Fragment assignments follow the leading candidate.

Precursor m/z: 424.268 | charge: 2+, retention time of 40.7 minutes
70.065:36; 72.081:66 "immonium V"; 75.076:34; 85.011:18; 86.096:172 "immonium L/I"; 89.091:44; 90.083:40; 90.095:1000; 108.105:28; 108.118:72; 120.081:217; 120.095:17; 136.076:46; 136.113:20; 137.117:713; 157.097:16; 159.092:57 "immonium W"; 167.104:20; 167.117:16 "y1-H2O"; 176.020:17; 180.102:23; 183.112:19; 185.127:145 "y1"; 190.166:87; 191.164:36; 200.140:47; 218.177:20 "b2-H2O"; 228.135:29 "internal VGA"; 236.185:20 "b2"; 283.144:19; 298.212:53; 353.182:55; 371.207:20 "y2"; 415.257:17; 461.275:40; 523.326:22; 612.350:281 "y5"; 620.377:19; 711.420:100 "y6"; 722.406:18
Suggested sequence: K[Label:13C(6)15N(2)]VGALWR[Label:13C(6)15N(4)]
Assignment confidence: very strong
PTMs: a heavy SILAC label on K1 and a heavy SILAC label on R7
Elemental formula: C27[13C]12H64N6[15N]6O8
Calculated mass: 846.5195 Da
Intensity explained: 25%
Cleavages seen: 4 of 6
Source protein: Eukaryotic translation initiation factor 4 gamma 3 (EIF4G3, O43432)
Neutral mass: 846.521 Da

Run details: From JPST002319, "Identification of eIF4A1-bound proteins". The sample was obtained from Homo sapiens. The study identifies proteins bound to the translation initiation factor eIF4A1 in HEK293 cells. Lysates from unlabelled naive cells and heavy-labelled cells expressing SBP-tagged eIF4A1 were subjected to streptavidin pulldown and pooled for a single SILAC LC-MS/MS analysis. Recorded for this sample: strain: HEK293; material: cells; extract: streptavidin pulldown; silac mix: light naive cells vs heavy SBP-tagged eIF4A1-expressing cells. enzyme=trypsin. Data were collected on Q Exactive.